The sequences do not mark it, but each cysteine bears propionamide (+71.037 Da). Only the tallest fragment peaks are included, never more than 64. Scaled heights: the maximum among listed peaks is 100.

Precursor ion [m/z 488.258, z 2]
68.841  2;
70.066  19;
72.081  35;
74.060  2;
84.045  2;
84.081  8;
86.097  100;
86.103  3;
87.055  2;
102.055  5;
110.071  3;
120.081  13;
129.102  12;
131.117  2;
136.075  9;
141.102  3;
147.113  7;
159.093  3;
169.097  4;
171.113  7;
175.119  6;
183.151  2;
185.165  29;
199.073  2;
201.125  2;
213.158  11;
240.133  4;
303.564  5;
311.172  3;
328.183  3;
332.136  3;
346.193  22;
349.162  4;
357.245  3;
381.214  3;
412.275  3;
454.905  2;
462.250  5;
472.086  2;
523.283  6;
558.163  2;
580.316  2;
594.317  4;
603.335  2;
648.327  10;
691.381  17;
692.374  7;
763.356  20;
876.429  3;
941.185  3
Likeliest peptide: VLDWICR
Match confidence: 99%
PTMs: only the fixed ones; Elemental formula: C44H70N12O11S; Theoretical neutral mass: 974.5008 Da; Share of listed intensity explained: 53%; Bonds covered: 6 of 6; Protein: Phosphoenolpyruvate carboxykinase [GTP], mitochondrial (PCK2, F1MDS3); Taxon: Bos taurus; Neutral mass: 974.501 Da; Order not shown by the fragments: none
Fragment matches:
175.119: y1
349.162: y2
462.250: y3
648.327: y4
763.356: y5
876.429: y6
213.158: b2
328.183: b3
332.136: y2-NH3
185.165: a2
72.081: imm. V
86.097: imm. L/I
159.093: imm. W

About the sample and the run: The sample under study is from Bos taurus. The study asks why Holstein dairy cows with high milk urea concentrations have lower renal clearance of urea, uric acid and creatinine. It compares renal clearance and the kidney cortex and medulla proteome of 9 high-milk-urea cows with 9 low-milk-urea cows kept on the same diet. The sample: strain: German Holstein; material: kidney cortex and medulla; medium: total mixed ration, 15% crude protein. Protease for the digest: trypsin. Acquisition instrument: Q Exactive HF.